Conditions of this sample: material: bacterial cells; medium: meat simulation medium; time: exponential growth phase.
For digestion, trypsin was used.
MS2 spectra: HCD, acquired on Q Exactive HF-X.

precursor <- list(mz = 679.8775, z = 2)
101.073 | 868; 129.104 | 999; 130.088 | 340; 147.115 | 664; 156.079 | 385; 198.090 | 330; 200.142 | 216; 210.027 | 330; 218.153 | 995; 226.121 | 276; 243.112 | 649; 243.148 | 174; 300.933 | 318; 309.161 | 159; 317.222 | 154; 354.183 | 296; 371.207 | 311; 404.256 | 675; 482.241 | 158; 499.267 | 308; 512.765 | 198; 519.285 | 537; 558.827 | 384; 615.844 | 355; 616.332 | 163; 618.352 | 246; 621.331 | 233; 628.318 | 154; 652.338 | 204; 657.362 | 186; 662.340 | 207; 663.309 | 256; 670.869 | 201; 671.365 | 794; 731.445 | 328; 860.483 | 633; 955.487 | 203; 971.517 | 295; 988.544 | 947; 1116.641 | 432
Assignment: [+57.0215]-ANKQELVDSVAK
Match probability: 0.90
Alternative assignments: none in contention
PTMs: carbamidomethylation on the N-terminus | Theoretical neutral mass: 1357.7201 Da | Protein's organism: Leuconostoc gelidum | Neutral mass: 1357.740 Da | Order not fixed by the main ion series: none
Fragment ions: a(1) = 101.073, y(1)-H2O = 129.104, y(1)-NH3 = 130.088, y(1) = 147.115, y(2)-H2O = 200.142, y(2) = 218.153, b(2) = 243.112, int(NK) = 243.148, y(3) = 317.222, b(3)-NH3 = 354.183, b(3) = 371.207, y(4) = 404.256, b(4)-NH3 = 482.241, b(4) = 499.267, b(9)-H2O++ = 512.765, y(5) = 519.285, y(10)++ = 558.827, y(11)++ = 615.844, y(6) = 618.352, b(5) = 628.318, parent-H2O++ = 670.869, parent-NH3++ = 671.365, y(7) = 731.445, y(8) = 860.483, b(8) = 955.487, y(9)-NH3 = 971.517, y(9) = 988.544, y(10) = 1116.641